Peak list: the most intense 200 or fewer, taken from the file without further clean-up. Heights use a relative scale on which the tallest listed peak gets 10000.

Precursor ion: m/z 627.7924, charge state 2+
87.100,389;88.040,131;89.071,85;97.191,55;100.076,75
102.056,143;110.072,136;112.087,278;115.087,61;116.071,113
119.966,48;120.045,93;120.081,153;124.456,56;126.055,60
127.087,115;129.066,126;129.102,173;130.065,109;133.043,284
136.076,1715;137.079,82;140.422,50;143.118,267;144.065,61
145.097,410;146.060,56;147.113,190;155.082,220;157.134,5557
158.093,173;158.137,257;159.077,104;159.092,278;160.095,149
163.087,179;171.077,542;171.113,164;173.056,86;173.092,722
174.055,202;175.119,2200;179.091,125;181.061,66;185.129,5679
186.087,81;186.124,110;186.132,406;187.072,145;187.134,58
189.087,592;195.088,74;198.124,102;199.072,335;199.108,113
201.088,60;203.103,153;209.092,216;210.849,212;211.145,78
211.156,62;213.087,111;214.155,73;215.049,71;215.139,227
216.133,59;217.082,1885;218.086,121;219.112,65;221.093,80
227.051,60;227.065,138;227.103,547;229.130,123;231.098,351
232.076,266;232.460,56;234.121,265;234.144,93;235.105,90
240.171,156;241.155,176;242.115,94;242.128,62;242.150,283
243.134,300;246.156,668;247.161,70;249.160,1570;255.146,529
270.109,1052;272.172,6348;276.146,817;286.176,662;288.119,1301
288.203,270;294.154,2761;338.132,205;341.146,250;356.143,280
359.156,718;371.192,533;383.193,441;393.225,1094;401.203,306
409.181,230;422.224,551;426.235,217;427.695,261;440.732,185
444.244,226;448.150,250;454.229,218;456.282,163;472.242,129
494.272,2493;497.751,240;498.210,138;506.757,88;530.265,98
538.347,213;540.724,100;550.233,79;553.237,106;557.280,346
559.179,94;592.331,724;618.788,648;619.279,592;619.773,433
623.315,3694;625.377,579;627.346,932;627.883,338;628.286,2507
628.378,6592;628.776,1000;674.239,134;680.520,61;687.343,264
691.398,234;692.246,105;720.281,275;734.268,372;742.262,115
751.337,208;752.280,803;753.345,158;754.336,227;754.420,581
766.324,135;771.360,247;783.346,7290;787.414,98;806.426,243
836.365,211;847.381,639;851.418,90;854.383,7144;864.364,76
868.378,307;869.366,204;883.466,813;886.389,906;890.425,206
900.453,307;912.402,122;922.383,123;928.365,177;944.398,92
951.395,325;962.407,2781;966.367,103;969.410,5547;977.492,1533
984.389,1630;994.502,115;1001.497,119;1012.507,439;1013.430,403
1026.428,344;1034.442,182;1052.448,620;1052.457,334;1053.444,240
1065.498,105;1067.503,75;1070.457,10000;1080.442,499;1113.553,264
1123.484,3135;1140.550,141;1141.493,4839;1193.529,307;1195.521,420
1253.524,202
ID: IATDAC(cam)ETFAR
Probability correct: 0.99
Modifications: carbamidomethylation on C6 | Elemental formula: C52H83N15O19S | Calculated monoisotopic mass: 1253.5710 Da | Error: -0.6 ppm | Intensity explained: 57% | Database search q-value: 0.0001 | From protein: Phasin family protein (NCAV_1536, A0A2K5ASU2) | Organism: Candidatus Nitrosocaldus | Precursor neutral mass: 1253.570 Da | Residues whose order the peaks leave open: none
Fragment ions: 88.040 Imm-D, 102.056 Imm-E, 112.087 Imm-R-NH3, 120.081 Imm-F, 133.043 Imm-C(cam), 145.097 internal-AT-CO, 155.082 internal-AT-H2O, 157.134 a_2, 158.093 y_1-NH3, 158.137 a_2 iso1, 159.077 internal-DA-CO, 173.092 internal-AT, 175.119 y_1, 185.129 b_2, 186.132 b_2 iso1, 187.072 internal-DA, 187.134 b_2 iso2, 189.087 internal-TD-CO, 199.072 internal-TD-H2O, 203.103 internal-ET-CO, 213.087 internal-ET-H2O, 217.082 internal-TD, 218.086 internal-TD iso1, 219.112 internal-FA, 229.130 y_2-NH3, 231.098 internal-ET, 232.076 internal-AC(cam), 246.156 y_2, 247.161 y_2 iso1, 270.109 internal-ATD-H2O, 286.176 b_3, 288.119 internal-ATD, 359.156 internal-ATDA, 383.193 b_4-H2O, 393.225 y_3, 401.203 b_4, 427.695 y_7^2, 444.244 a_5, 448.150 internal-TDAC(cam), 454.229 b_5-H2O, 472.242 b_5, 494.272 y_4, 618.788 precursor-H2O^2, 619.279 precursor-NH3^2, 619.773 precursor-NH3^2 iso1, 623.315 y_5, 766.324 y_6-NH3, 783.346 y_6, 836.365 y_7-H2O, 854.383 y_7, 951.395 y_8-H2O, 969.410 y_8, 1052.448 y_9-H2O, 1053.444 y_9-H2O iso1, 1070.457 y_9, 1123.484 y_10-H2O, 1141.493 y_10

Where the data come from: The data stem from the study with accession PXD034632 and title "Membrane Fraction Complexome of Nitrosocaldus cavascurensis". The sample comes from Candidatus Nitrosocaldus cavascurensis. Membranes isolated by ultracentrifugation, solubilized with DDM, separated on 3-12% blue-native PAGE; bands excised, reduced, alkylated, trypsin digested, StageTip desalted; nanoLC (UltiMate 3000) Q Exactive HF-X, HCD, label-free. Conditions of this sample: material: cell membrane fraction; medium: freshwater medium with 1 mM ammonium chloride and 1 mM pyruvate; setting: bioreactor batch culture at 68 °C, pH 7.0; extract: n-dodecyl-beta-D-maltoside solubilized membrane proteins, blue-native PAGE gel bands. Proteins were proteolysed with trypsin. Note that fragments of known charge are reported as if singly charged.